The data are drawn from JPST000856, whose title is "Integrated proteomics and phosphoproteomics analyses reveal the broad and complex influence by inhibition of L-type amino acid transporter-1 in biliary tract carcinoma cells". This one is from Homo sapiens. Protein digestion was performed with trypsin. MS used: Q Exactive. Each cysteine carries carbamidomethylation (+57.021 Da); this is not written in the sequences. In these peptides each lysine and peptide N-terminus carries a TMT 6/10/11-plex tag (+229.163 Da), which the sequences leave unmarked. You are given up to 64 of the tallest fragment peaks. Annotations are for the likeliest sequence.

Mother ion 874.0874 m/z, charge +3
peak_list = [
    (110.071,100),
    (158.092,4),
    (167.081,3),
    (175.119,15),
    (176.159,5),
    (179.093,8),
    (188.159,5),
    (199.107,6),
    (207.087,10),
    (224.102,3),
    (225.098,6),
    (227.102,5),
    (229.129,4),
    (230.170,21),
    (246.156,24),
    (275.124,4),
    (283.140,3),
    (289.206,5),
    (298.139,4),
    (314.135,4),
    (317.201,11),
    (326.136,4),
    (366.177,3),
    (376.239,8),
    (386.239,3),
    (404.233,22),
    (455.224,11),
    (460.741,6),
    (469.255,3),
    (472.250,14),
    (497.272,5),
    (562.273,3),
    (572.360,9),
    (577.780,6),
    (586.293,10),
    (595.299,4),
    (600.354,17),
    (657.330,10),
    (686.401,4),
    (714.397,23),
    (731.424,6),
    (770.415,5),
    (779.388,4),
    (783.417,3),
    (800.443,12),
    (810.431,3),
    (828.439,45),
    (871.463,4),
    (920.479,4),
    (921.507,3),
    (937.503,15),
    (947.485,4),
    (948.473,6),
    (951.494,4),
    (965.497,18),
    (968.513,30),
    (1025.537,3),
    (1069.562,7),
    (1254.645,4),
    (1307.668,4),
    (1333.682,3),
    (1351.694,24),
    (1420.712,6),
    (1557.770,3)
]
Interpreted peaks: {"175.119": "y1", "246.156": "y2", "472.250": "y4", "657.330": "y6", "770.415": "y7", "871.463": "y8", "968.513": "y9", "1069.562": "y10", "1254.645": "y12", "1351.694": "y13", "317.201": "b1", "404.233": "b2", "600.354": "b4", "714.397": "b5", "828.439": "b6", "965.497": "b7", "158.092": "y1-NH3", "229.129": "y2-NH3", "455.224": "y4-NH3", "951.494": "y9-NH3", "1333.682": "y13-H2O", "1420.712": "y14-H3PO4", "1557.770": "y15-H3PO4", "779.388": "y15-H3PO4^2", "810.431": "b6-H2O", "947.485": "b7-H2O", "948.473": "b7-NH3", "586.293": "b9-H3PO4^2", "289.206": "a1", "376.239": "a2", "572.360": "a4", "686.401": "a5", "800.443": "a6", "937.503": "a7", "199.107": "internal-TP", "227.102": "internal-PE", "275.124": "internal-HH", "283.140": "internal-PGQ", "298.139": "internal-PEA", "497.272": "internal-PTLGQ", "562.273": "internal-PVNNH", "110.071": "H immonium", "230.170": "intact tag"}
Possible sequences: {"SSPVNNHHS(ph)PGQTPTLGQPEAR": "99%"}
Monoisotopic mass: 2619.2394 Da
Mass error: +0.4 ppm
Measured neutral mass: 2619.240 Da
Order taken from the database: P3-V4, H8-S9, G11-Q12, G17-Q18, P19-E20